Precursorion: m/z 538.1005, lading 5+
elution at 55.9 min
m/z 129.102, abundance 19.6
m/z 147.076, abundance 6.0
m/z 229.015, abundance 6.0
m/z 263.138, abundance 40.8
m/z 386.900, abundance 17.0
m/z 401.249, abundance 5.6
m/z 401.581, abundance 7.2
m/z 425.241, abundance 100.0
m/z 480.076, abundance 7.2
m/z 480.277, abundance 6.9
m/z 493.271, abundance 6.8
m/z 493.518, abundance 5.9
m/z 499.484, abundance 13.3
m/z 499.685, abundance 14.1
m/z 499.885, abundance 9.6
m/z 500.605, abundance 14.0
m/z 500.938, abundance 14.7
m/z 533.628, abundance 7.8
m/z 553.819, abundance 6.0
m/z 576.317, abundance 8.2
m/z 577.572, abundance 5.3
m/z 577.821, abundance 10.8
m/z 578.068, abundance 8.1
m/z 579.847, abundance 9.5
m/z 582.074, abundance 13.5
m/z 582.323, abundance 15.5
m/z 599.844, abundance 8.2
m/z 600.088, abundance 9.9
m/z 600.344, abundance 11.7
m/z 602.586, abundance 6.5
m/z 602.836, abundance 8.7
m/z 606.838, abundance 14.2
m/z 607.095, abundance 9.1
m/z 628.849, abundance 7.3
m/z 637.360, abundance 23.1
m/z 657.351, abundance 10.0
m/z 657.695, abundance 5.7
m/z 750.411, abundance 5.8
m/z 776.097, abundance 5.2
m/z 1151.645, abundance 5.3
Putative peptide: KRLIGRRYDDPEVQKDIKNVPF, probable, 90%
Molecular formula: C120H196N36O34
Mass error: -2.0 ppm
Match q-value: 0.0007
Source protein: Stress-70 protein, mitochondrial (HSPA9, P38646)
Species: Homo sapiens
Residues whose order the peaks leave open: K1-D9, P11-E12, K15-D16, I17-V20, P21-F22
Ion assignments: 263.138 is y2+; 386.900 is b9+++; 425.241 is b10+++; 500.605 is b12+++; 500.938 is b12+++ iso1; 533.628 is b13+++; 576.317 is b14+++; 579.847 is b9++; 582.323 is int. PEVQK; 628.849 is b10-NH3++; 637.360 is b10++; 657.351 is b16+++; 750.411 is b12++

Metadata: Organism(s): Homo sapiens. Sample conditions: material: frontal cortex; clinical group: Alzheimer's disease. Enzyme: Lys-N. The spectra come from Orbitrap Eclipse, and fragmentation was by HCD.